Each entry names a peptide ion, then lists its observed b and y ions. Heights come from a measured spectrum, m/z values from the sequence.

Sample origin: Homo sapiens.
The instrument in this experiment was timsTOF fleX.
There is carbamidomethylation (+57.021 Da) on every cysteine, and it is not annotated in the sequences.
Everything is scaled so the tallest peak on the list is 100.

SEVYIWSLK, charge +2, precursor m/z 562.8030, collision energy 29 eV
(217.082 | 89) b2,
(316.150 | 56) b3,
(347.229 | 48) y3,
(479.214 | 77) b4,
(533.308 | 31) y4,
(592.298 | 34) b5,
(646.392 | 49) y5,
(809.456 | 79) y6,
(908.524 | 100) y7

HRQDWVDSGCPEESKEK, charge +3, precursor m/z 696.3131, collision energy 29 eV
(269.130 | 39) b4^2+,
(362.170 | 37) b5^2+,
(411.704 | 55) b6^2+,
(422.226 | 34) b3,
(423.714 | 62) y7^2+,
(469.217 | 30) b7^2+,
(491.282 | 29) y4,
(503.729 | 20) y8^2+,
(512.733 | 38) b8^2+,
(532.240 | 90) y9^2+,
(537.253 | 24) b4,
(541.244 | 64) b9^2+,
(575.756 | 82) y10^2+,
(620.325 | 30) y5,
(621.259 | 100) b10^2+,
(633.269 | 30) y11^2+,
(682.804 | 29) y12^2+,
(723.332 | 27) b5,
(749.368 | 16) y6,
(775.843 | 29) y13^2+,
(798.828 | 18) b13^2+,
(822.401 | 31) b6,
(846.420 | 89) y7,
(897.386 | 21) y15^2+,
(906.392 | 27) b15^2+,
(937.427 | 12) b7,
(970.913 | 19) b16^2+,
(1006.451 | 26) y8,
(1024.459 | 23) b8,
(1063.472 | 31) y9,
(1081.481 | 4) b9,
(1150.505 | 28) y10,
(1241.512 | 31) b10,
(1265.531 | 40) y11,
(1364.600 | 19) y12

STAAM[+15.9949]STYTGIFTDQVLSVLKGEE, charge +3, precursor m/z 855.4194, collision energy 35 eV
(334.124 | 100) y3,
(462.219 | 60) y4,
(565.229 | 23) b6,
(575.304 | 53) y5,
(659.348 | 87) y12^2+,
(666.276 | 25) b7,
(674.372 | 68) y6,
(761.404 | 94) y7,
(829.340 | 58) b8,
(874.488 | 83) y8,
(930.387 | 75) b9,
(973.556 | 35) y9,
(987.409 | 40) b10,
(1100.493 | 52) b11,
(1117.548 | 76) y20^2+,
(1216.642 | 76) y11,
(1317.690 | 23) y12,
(1464.758 | 69) y13

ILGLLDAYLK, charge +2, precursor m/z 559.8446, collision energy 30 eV
(227.175 | 10) b2,
(260.197 | 9) y2,
(284.197 | 8) b3,
(397.281 | 10) b4,
(423.260 | 8) y3,
(494.297 | 14) y4,
(510.365 | 10) b5,
(609.324 | 20) y5,
(625.392 | 2) b6,
(696.429 | 5) b7,
(722.408 | 28) y6,
(835.492 | 15) y7,
(859.492 | 7) b8,
(892.514 | 100) y8,
(972.576 | 11) b9,
(1005.598 | 23) y9

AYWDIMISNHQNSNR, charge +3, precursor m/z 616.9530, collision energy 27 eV
(235.108 | 21) b2,
(378.181 | 41) y6^2+,
(421.187 | 42) b3,
(478.718 | 31) y8^2+,
(490.237 | 12) y4,
(535.260 | 54) y9^2+,
(536.214 | 9) b4,
(600.781 | 59) y10^2+,
(618.295 | 19) y5,
(649.298 | 34) b5,
(657.323 | 24) y11^2+,
(714.836 | 62) y12^2+,
(780.339 | 18) b6,
(807.876 | 100) y13^2+,
(869.397 | 15) y7,
(956.429 | 23) y8,
(980.455 | 15) b8,
(1069.513 | 9) y9

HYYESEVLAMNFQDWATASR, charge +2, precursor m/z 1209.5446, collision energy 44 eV
(464.193 | 68) b3,
(505.273 | 100) y5,
(680.267 | 25) b5,
(806.379 | 91) y7,
(809.310 | 49) b6,
(1081.506 | 93) y9,
(1223.540 | 85) b10

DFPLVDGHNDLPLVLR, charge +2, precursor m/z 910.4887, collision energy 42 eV
(288.203 | 62) y2,
(597.408 | 75) y5,
(710.492 | 76) y6,
(744.356 | 100) b7,
(881.415 | 16) b8,
(1110.485 | 83) b10,
(1133.643 | 36) y10,
(1248.670 | 36) y11

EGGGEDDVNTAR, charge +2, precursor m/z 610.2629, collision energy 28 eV
(301.114 | 43) b4,
(430.157 | 32) b5,
(461.247 | 47) y4,
(560.315 | 47) y5,
(675.342 | 48) y6,
(759.279 | 50) b8,
(790.369 | 100) y7,
(919.412 | 19) y8,
(974.370 | 27) b10,
(976.433 | 36) y9,
(1033.454 | 52) y10,
(1090.476 | 44) y11

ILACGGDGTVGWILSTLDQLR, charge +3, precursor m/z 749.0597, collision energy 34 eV
(288.203 | 40) y2,
(298.213 | 41) b3,
(373.214 | 57) y6^2+,
(416.730 | 59) y7^2+,
(458.243 | 39) b4,
(473.272 | 51) y8^2+,
(515.265 | 40) b5,
(529.814 | 55) y9^2+,
(531.289 | 100) y4,
(572.286 | 59) b6,
(622.854 | 31) y10^2+,
(644.373 | 86) y5,
(651.364 | 29) y11^2+,
(687.313 | 29) b7,
(744.334 | 26) b8,
(745.420 | 30) y6,
(751.422 | 31) y13^2+,
(832.452 | 51) y7,
(845.382 | 19) b9,
(894.468 | 34) y17^2+,
(944.451 | 37) b10,
(945.536 | 97) y8,
(1001.472 | 42) b11,
(1058.620 | 30) y9,
(1187.551 | 19) b12,
(1244.700 | 12) y10,
(1300.635 | 26) b13,
(1400.790 | 21) y12